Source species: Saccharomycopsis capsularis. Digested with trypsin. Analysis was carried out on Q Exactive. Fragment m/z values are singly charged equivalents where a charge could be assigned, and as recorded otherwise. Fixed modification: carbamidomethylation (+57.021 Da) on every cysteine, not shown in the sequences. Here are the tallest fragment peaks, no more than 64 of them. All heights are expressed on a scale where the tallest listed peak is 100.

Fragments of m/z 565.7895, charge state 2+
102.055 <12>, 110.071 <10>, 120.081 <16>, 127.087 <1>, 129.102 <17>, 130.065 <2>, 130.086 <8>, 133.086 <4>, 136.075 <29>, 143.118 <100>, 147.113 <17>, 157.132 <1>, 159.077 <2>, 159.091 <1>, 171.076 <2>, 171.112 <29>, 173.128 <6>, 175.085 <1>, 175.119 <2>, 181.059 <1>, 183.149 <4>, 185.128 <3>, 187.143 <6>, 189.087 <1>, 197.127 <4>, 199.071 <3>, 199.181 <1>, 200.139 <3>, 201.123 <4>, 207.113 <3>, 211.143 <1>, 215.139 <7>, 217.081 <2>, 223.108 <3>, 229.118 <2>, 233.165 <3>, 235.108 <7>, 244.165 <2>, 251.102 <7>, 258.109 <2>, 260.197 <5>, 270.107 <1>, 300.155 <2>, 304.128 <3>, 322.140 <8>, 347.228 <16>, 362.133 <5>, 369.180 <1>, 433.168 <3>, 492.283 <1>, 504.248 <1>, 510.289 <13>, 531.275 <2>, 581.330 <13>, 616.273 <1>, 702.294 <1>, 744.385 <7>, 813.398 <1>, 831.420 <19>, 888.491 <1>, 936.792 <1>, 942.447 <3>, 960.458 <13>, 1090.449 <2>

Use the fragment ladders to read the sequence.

Precursor neutral mass is 1129.564 Da (m/z 565.7895, charge state 2+).

Start at 19.018 (water plus a proton) and follow the y series from the C-terminus:
y1 147.113: +128.095 = K
y2 260.197: +113.084 = L/I
y3 347.228: +87.031 = S
y4 510.289: +163.061 = Y
y5 581.330: +71.041 = A
y6 744.385: +163.055 = Y
y7 831.420: +87.035 = S
y8 960.458: +129.038 = E
From: last y ion; to: whole peptide (MH+); difference: 170.11 = perhaps A + V, or G + L/I (order unknown)

The b ions, taken from the N-terminus, build up from a proton (1.007):
b2 171.112: +170.105 = perhaps A + V, or G + L/I (order unknown)
b3 300.155: +129.043 = E

Reading, N- to C-terminus: <170.105>ESYAYSLK (unresolved stretches are given as masses). Each L may be isoleucine.

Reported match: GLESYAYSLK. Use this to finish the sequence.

Gap 170.105 -> GL (170.106)
Its calculated mass is 1129.566 Da, and the precursor gives 1129.564.

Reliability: high
Explained peaks:
- 102.06: E immonium
- 129.10: y(1)-H2O
- 130.09: y(1)-NH3
- 136.08: Y immonium
- 143.12: a(2)
- 147.11: y(1)
- 171.11: b(2)
- 173.13: internal SL-CO
- 189.09: internal ES-CO
- 199.07: internal ES-H2O
- 201.12: internal SL
- 207.11: internal YA-CO
- 217.08: internal ES
- 223.11: internal SY-CO
- 235.11: internal YA
- 251.10: internal SY
- 260.20: y(2)
- 300.16: b(3)
- 304.13: internal SYA-H2O
- 322.14: internal SYA
- 347.23: y(3)
- 369.18: b(4)-H2O
- 492.28: y(4)-H2O
- 510.29: y(4)
- 581.33: y(5)
- 744.39: y(6)
- 813.40: y(7)-H2O
- 831.42: y(7)
- 942.45: y(8)-H2O
- 960.46: y(8)